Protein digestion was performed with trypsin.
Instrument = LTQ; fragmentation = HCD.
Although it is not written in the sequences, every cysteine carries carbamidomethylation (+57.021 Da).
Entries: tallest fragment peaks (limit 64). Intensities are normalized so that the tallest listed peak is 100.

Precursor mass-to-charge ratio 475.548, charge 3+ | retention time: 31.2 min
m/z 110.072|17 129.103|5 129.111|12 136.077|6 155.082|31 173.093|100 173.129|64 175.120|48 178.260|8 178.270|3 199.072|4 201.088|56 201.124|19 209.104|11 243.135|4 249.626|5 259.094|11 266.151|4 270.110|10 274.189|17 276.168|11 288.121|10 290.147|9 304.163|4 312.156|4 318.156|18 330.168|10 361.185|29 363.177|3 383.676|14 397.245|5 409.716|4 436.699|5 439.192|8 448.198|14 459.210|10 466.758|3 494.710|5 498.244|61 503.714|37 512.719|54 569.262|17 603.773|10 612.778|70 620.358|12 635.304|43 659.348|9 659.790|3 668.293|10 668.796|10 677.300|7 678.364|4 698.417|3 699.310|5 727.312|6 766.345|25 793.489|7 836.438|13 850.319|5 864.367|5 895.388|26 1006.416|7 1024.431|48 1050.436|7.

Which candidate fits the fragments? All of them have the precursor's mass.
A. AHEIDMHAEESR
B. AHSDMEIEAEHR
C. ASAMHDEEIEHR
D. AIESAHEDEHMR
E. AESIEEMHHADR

Candidate E: AESIEEMHHADR. Matched b and y ion counts: 3 for A, 3 for B, 2 for C, 4 for D and 18 for E.

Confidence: secure, 99%
Annotation: imm(H) 110.072, a2 173.093, SI-CO internal 173.129, y1 175.120, b2 201.088, SI internal 201.124, HA internal 209.104, IE internal 243.135, y4++ 249.626, EE internal 259.094, b3-H2O 270.110, b3 288.121, y2 290.147, ESI-H2O internal 312.156, y5++ 318.156, ESI internal 330.168, y3 361.185, y6++ 383.676, y7-H2O++ 439.192, y7++ 448.198, ESIE internal 459.210, y4 498.244, y8-H2O++ 503.714, y8++ 512.719, y9++ 569.262, y10-H2O++ 603.773, y10++ 612.778, y5 635.304, y11-H2O++ 668.293, y11-H2O++ iso1 668.796, y11++ 677.300, y6 766.345, y7 895.388, y8-H2O 1006.416, y8 1024.431